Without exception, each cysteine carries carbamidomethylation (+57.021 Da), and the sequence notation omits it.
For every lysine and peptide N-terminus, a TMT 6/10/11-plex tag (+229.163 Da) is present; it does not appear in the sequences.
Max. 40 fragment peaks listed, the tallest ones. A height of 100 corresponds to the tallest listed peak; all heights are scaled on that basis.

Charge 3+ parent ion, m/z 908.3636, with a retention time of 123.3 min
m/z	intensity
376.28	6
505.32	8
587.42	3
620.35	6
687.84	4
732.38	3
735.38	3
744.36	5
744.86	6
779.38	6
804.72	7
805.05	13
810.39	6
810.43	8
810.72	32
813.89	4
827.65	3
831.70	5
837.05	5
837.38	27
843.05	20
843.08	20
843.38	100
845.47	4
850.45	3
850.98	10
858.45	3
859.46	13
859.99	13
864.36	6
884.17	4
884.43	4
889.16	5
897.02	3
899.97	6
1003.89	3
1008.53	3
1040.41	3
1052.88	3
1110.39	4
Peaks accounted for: 376.28 = y1 | 505.32 = y2 | 620.35 = y3 | 732.38 = b4 | 735.38 = y4 | 744.36 = b10^2 | 744.86 = b10^2 iso1 | 845.47 = b5 | 1008.53 = b6
Candidate: IMEEIYNNHNS[Phospho]S[Phospho]S[Phospho]DDEK (good, 85%)
PTMs: phosphorylation on S11, phosphorylation on S12 and phosphorylation on S13; Calculated monoisotopic mass: 2722.0678 Da; Precursor error: +0.4 ppm; Intensity explained: 12%; Bonds covered: 8 of 16; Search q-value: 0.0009; Protein: Protein SDA1, putative (PF3D7_0716100, Q8IBT9)

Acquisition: Species sampled: Plasmodium falciparum 3D7. Sample conditions: strain: 3D7 DiCre PP7-HA:loxP; material: schizonts (saponin-lysed parasite pellet); medium: RPMI 1640 with Albumax II in human erythrocytes; extract: SMOAC phosphopeptide enrichment, basic reversed-phase fractionation; tmt channels: vehicle (DMSO) vs rapamycin-induced PP7 disruption, 5 each; fraction: fraction 4. The digest was prepared with trypsin. Precursors were fragmented using CID; instrument: Orbitrap Eclipse.